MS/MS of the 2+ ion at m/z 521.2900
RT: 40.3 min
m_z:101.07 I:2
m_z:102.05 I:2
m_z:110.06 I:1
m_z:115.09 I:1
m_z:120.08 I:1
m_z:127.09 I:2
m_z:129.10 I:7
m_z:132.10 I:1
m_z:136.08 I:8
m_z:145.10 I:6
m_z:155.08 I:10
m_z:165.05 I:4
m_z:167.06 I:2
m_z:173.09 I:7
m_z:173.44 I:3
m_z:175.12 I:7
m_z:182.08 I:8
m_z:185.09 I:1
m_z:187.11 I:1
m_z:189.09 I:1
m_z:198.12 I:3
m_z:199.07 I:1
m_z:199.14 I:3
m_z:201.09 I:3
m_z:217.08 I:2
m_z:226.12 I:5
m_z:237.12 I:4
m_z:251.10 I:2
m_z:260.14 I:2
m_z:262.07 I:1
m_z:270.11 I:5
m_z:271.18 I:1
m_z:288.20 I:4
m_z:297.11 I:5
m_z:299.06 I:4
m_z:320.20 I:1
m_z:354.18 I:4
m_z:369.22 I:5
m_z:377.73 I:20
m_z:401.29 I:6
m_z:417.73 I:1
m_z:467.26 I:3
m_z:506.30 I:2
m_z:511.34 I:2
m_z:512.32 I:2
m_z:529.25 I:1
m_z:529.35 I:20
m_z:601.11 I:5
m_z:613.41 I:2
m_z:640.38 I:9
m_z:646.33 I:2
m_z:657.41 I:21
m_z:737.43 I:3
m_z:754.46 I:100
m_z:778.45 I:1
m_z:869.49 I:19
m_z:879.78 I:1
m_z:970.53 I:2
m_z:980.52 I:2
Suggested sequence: ATDPQQLLR
Match confidence: confident, 99%
Mass error: +3.8 ppm | Intensity explained: 76% | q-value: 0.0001 | Source protein: Endoplasmic reticulum transmembrane helix translocase (ATP13A1, Q9HD20) | Protein positions: 821-829 | Observed mass: 1040.565 Da
Fragment assignments:
101.07  immonium Q
145.10  a2
155.08  b2-H2O
173.09  b2
175.12  y1
189.09  TD-CO internal
198.12  PQ-CO internal
199.07  TD-H2O internal
217.08  TD internal
226.12  PQ internal
270.11  b3-H2O
271.18  y2-NH3
288.20  y2
354.18  PQQ internal
369.22  y6-NH3²⁺
377.73  y6²⁺
401.29  y3
467.26  PQQL internal
511.34  y4-H2O
512.32  y4-NH3
529.35  y4
640.38  y5-NH3
657.41  y5
737.43  y6-NH3
754.46  y6
869.49  y7
970.53  y8

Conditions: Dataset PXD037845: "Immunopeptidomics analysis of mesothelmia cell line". Source species: Homo sapiens. The peptides were not produced by a protease digestion step. Run on Orbitrap Fusion.